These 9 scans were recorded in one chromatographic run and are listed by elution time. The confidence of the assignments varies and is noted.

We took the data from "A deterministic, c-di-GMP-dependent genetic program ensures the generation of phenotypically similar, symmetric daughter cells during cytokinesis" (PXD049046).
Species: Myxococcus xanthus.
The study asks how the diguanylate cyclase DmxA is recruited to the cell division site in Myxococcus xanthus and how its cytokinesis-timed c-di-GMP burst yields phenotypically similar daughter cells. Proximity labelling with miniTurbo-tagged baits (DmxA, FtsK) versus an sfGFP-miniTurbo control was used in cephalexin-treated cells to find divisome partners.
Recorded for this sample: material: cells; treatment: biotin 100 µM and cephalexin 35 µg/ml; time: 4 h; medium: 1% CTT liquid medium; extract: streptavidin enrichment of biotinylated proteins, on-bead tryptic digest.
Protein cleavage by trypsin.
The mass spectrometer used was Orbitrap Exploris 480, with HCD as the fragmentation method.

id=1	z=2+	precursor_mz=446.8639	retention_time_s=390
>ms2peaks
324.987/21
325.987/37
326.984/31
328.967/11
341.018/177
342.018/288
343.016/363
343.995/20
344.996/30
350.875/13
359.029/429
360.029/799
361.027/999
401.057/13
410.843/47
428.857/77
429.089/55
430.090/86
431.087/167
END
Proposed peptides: unassigned
Neutral mass: 891.713 Da

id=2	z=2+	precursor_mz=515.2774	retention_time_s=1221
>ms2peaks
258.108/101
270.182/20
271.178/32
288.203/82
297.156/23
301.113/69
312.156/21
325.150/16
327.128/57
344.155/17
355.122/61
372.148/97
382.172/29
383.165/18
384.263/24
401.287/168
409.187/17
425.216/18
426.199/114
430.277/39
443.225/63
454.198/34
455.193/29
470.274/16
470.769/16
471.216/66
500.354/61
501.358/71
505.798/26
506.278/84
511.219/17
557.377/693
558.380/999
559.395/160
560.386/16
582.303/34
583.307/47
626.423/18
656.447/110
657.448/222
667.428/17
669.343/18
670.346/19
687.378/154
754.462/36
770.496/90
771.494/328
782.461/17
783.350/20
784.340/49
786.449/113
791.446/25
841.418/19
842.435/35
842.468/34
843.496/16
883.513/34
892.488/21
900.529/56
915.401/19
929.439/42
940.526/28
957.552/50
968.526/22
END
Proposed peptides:
#1 GWVQEAALR, probability 65%
Neutral mass: 1028.540 Da
Fragment assignments: y2-NH3 = 271.18 | y2 = 288.20 | y4 = 430.28 | p-H2O++ = 506.28 | y6-NH3 = 670.35 | y6 = 687.38 | y7 = 786.45
Probable second peptide in the scan: AGENVGVLLR (2+, m/z 514.30): b3 = 258.11 | y3 = 401.29 | y4 = 500.35 | y5 = 557.38 | y6 = 656.45

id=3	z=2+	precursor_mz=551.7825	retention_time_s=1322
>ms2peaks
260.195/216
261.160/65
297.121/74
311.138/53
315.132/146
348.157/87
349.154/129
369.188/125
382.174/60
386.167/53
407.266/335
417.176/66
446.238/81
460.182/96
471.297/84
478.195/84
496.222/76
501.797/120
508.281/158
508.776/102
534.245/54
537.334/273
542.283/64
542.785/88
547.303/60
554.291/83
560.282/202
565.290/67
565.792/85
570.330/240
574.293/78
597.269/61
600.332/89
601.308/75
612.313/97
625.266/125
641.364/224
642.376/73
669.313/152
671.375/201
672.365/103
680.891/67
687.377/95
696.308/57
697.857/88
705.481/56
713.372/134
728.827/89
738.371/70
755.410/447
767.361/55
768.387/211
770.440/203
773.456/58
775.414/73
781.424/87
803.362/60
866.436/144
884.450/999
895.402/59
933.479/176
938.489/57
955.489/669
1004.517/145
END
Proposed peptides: unidentified
Neutral mass: 1101.550 Da

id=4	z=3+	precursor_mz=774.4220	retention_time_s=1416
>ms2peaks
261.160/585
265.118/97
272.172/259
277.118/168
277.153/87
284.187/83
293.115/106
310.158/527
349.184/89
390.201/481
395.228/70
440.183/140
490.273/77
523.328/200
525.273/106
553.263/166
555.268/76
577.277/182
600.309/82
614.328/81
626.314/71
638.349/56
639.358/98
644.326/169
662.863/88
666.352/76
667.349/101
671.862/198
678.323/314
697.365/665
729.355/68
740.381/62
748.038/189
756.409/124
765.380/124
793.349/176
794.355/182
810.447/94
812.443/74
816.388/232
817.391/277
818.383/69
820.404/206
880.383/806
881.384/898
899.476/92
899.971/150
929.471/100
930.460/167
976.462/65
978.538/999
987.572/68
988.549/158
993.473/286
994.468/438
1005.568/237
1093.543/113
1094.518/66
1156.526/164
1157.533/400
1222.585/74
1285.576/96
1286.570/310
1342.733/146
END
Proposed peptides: no confident match
Neutral mass: 2320.244 Da
Some peaks fit a peptide that may have been co-isolated: LFEYLSDTGTM(+15.99)PR (2+, m/z 773.37): b2 = 261.16 | y2 = 272.17 | b3 = 390.20 | b4 = 553.26 | y5 = 577.28 | b5 = 666.35 | y6 = 678.32 | y7 = 793.35 | y8 = 880.38 | y9 = 993.47 | y10 = 1156.53 | y11 = 1285.58

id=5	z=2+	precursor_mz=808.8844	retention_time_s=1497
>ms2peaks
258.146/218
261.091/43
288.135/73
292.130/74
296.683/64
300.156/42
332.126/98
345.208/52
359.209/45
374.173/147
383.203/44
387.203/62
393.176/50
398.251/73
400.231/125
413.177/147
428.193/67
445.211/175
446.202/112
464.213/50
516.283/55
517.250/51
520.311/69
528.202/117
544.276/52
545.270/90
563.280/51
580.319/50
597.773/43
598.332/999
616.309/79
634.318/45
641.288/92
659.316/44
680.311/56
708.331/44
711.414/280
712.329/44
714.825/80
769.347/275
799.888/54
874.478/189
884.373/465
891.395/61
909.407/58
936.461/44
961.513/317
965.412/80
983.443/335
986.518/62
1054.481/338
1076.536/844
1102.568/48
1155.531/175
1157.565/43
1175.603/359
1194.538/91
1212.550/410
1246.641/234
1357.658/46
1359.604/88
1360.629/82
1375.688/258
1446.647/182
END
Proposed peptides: unknown
Neutral mass: 1615.754 Da

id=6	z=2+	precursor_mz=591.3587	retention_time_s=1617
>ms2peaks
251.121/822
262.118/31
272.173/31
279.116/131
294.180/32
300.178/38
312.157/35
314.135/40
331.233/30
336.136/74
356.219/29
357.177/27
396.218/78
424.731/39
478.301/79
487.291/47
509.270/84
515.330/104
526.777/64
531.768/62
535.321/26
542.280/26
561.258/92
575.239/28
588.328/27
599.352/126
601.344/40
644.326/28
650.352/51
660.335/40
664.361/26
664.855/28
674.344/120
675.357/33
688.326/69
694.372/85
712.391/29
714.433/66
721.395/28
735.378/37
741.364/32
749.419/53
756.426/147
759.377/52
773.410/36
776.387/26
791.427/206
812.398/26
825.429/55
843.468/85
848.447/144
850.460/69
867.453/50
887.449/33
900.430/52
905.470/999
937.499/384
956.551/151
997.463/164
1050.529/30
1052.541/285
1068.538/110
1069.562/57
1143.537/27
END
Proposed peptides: no reliable match
Neutral mass: 1180.703 Da
Some peaks fit a peptide that may have been co-isolated: MFGGPTDFLAK (2+, m/z 592.29): b2 = 279.12 | y3 = 331.23 | b3 = 336.14 | y4 = 478.30 | y6 = 694.37 | y7 = 791.43 | y8 = 848.45 | y9 = 905.47 | y10 = 1052.54

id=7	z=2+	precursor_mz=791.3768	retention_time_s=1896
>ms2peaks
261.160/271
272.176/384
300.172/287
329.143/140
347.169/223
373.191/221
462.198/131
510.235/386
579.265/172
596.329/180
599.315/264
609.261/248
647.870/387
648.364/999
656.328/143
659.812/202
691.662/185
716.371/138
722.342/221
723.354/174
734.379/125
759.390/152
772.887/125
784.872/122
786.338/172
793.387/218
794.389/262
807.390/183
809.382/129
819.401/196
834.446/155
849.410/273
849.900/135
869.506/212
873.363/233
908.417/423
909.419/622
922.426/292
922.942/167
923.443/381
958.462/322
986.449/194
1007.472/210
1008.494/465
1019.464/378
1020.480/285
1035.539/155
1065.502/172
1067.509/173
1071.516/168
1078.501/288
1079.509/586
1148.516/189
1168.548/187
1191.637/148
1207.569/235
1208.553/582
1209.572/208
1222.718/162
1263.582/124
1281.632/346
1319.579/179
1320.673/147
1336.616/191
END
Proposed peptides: no confident match
Neutral mass: 1580.739 Da

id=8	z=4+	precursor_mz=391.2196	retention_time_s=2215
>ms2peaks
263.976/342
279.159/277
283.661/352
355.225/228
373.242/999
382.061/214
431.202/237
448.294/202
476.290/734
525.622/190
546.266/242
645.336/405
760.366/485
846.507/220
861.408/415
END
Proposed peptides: unknown
Neutral mass: 1560.849 Da
Some peaks fit a peptide that may have been co-isolated: KFSLILTDVDHFK (4+, m/z 391.47): b4 = 476.29 | y4 = 546.27 | y5 = 645.34 | y6 = 760.37 | y7 = 861.41

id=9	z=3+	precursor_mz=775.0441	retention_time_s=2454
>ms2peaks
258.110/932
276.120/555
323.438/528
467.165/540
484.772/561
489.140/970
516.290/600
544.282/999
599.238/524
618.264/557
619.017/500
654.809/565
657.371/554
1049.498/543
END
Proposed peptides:
#1 MLADLIPTFDTINM(+15.99)IGGEVEQ, probability 60%
Neutral mass: 2322.110 Da
Fragment assignments: y2-H2O = 258.11 | y2 = 276.12 | b5 = 544.28 | y6 = 618.26 | b6 = 657.37